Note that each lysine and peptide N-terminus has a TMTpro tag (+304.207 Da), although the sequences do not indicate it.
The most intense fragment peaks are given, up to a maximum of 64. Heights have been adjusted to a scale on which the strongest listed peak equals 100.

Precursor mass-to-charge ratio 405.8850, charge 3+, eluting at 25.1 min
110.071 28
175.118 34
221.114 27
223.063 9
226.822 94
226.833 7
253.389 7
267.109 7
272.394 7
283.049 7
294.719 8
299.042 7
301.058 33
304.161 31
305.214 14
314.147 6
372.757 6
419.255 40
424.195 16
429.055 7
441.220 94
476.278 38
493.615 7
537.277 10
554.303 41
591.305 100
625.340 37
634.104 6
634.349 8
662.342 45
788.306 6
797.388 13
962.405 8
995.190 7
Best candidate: NGDALHER
Estimated probability: 99%
Next best: none in contention
PTMs: only the fixed ones; Precursor error: +0.3 ppm; Matched intensity: 72%; Bond coverage: 7 of 7; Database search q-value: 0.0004; Observed mass: 1214.633 Da; Stretches of unproven order: none
Annotated peaks:
175.12  y1
304.16  y2
441.22  y3
221.11  y3(2+)
554.30  y4
625.34  y5
797.39  y7
419.26  b1
476.28  b2
591.31  b3
662.34  b4
424.20  y3-17
537.28  y4-17
634.35  a4
267.11  HE internal
110.07  imm H
305.21  intact tag

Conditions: enzyme=trypsin. Acquisition was done on Orbitrap Fusion Lumos.